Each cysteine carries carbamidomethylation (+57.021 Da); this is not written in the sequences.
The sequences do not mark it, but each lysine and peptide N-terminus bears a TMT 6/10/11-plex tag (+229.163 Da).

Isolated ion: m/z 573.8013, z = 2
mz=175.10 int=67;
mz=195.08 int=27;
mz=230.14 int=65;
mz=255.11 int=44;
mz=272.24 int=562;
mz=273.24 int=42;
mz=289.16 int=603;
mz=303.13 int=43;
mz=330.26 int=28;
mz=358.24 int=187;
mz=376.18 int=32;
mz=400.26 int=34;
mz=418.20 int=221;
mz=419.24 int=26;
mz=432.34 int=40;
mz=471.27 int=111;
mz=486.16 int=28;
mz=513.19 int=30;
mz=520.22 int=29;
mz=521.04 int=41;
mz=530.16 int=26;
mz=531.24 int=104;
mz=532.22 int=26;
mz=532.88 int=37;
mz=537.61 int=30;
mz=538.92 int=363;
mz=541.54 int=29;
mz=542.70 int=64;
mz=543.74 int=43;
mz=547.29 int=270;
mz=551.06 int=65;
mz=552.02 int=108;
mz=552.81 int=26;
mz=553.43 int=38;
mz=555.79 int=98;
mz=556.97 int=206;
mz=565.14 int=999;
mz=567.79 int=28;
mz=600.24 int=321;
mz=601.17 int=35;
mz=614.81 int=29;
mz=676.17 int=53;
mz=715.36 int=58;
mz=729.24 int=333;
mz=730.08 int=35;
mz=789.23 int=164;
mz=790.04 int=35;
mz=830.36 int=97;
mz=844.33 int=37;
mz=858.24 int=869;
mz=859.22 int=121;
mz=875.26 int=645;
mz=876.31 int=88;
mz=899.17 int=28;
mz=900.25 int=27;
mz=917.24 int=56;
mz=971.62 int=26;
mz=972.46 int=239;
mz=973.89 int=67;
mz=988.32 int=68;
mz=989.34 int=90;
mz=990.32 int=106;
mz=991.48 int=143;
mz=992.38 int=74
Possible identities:
- QLEEENR: tentative
- QIEEENR: tentative
The sequence fits with Ile and with Leu.
Neutral mass: 1145.588 Da
Fragment assignments (first sequence): {"175.10": "y(1)", "289.16": "y(2)", "330.26": "a(1)", "358.24": "b(1)", "400.26": "y(3)-H2O", "418.20": "y(3)", "419.24": "y(3) iso1", "471.27": "b(2)", "530.16": "y(4)-NH3", "547.29": "y(4)", "565.14": "parent-H2O++", "600.24": "b(3)", "601.17": "b(3) iso1", "676.17": "y(5)", "729.24": "b(4)", "730.08": "b(4) iso1", "789.23": "y(6)", "790.04": "y(6) iso1", "830.36": "a(5)", "858.24": "b(5)", "859.22": "b(5) iso1", "972.46": "b(6)"}

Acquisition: The origin of the sample is Mus musculus. Peptides were generated by digestion with trypsin. Fragmentation was done with CID. Fragment m/z values are accurate only to about 0.5.